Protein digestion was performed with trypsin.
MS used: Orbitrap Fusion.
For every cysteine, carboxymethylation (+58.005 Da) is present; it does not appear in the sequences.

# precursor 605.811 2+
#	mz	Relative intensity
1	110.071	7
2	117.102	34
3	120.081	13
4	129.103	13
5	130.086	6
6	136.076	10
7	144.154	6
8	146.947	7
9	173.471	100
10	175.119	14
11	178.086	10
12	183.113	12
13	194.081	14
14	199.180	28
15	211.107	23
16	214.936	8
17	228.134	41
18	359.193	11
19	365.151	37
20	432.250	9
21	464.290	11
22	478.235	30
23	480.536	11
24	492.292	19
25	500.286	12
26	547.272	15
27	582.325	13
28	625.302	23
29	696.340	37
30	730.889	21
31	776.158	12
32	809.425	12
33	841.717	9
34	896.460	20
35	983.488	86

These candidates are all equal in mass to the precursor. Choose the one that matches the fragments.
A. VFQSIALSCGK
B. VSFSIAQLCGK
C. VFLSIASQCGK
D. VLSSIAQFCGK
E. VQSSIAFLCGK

E

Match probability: 0.99
What each peak is: 120.08 is F immonium, 129.10 is y1-H2O, 130.09 is y1-NH3, 211.11 is b2-NH3, 228.13 is b2, 359.19 is int. SSIA, 365.15 is y3, 478.24 is y4, 547.27 is y10-H2O(2+), 625.30 is y5, 696.34 is y6, 809.43 is y7, 896.46 is y8, 983.49 is y9